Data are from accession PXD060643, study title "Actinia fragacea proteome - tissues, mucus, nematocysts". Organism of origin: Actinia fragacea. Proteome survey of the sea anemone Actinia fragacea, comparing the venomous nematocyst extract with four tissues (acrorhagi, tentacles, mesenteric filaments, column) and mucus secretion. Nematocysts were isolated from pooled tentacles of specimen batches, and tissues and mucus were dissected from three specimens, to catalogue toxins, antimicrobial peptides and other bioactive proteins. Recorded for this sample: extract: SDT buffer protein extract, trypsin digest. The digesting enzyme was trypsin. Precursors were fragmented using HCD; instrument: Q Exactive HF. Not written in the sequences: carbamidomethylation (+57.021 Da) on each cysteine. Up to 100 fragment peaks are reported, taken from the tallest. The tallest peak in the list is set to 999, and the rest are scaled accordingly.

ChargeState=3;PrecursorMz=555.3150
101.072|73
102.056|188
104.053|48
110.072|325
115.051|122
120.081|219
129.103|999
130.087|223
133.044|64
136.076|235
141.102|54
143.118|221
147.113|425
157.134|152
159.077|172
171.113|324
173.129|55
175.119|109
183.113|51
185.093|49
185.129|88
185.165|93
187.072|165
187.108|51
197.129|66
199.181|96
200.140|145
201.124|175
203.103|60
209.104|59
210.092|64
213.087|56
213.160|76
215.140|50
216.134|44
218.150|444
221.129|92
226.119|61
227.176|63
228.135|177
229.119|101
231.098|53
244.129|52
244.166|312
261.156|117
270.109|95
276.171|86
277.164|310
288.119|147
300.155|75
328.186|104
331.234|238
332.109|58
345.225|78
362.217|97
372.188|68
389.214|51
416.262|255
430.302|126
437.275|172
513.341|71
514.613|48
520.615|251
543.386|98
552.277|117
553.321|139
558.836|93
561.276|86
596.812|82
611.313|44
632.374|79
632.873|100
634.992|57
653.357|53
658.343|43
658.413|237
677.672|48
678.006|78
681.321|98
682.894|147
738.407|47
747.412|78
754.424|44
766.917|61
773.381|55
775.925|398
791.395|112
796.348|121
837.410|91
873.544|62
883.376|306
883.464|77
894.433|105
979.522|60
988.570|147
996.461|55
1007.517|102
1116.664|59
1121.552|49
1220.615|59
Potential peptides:
* LGETFKDSKDIVIAK (prob. 0.99)
Chemical formula: C75H126N18O24
Calculated mass: 1662.9192 Da
Mass error: +2.4 ppm
Explained intensity: 49%
Bonds covered: 13 of 14
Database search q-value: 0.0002
Source protein: Protein disulfide-isomerase (LOC116295368, A0A6P8I2E5)
Location: 407-421
Measured neutral mass: 1662.923 Da
Residues the ladder does not order: S8-K9
Fragment matches:
- 147.11: y1
- 218.15: y2
- 331.23: y3
- 430.30: y4
- 543.39: y5
- 658.41: y6
- 873.54: y8
- 437.28: y8(2+)
- 988.57: y9
- 1116.66: y10
- 558.84: y10(2+)
- 632.37: y11(2+)
- 682.89: y12(2+)
- 747.41: y13(2+)
- 775.93: y14(2+)
- 171.11: b2
- 300.16: b3
- 791.40: b7
- 1121.55: b10
- 561.28: b10(2+)
- 129.10: y1-H2O
- 130.09: y1-NH3
- 200.14: y2-H2O
- 201.12: y2-NH3
- 738.41: y13-H2O(2+)
- 766.92: y14-H2O(2+)
- 773.38: b7-H2O
- 552.28: b10-H2O(2+)
- 143.12: a2
- 270.11: internal GET-H2O
- 288.12: internal GET
- 328.19: internal DIV
- 102.06: imm(E)
- 120.08: imm(F)
- 632.87: y11(2+)+i